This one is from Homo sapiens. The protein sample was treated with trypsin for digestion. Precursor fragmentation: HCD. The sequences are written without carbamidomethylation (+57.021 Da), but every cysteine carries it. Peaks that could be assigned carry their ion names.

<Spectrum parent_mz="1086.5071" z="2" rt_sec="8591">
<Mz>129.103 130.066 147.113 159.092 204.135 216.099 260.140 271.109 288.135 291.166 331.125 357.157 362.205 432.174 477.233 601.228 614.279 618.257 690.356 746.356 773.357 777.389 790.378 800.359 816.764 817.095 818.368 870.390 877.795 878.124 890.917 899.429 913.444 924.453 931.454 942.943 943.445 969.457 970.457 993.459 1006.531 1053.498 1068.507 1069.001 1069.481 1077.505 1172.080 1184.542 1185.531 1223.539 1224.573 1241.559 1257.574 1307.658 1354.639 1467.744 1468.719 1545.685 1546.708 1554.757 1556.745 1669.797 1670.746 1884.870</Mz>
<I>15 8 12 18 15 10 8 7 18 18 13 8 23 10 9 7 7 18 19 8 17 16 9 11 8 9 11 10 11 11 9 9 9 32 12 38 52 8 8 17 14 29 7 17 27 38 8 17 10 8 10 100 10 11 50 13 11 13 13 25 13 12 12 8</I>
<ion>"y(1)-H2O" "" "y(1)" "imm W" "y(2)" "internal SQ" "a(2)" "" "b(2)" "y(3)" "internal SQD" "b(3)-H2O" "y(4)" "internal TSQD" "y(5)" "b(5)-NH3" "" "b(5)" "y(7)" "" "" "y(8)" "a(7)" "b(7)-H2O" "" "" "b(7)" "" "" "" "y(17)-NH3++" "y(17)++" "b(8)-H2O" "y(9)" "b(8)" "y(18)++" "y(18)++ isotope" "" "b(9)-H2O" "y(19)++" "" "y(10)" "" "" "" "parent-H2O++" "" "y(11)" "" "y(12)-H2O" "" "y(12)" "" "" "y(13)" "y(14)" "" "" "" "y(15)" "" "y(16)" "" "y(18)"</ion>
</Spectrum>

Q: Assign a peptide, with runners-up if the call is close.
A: WTSQDSLLGMEFSGRDASGK
Est. probability: 99%

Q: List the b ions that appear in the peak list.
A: b2, b5, b7 and b8.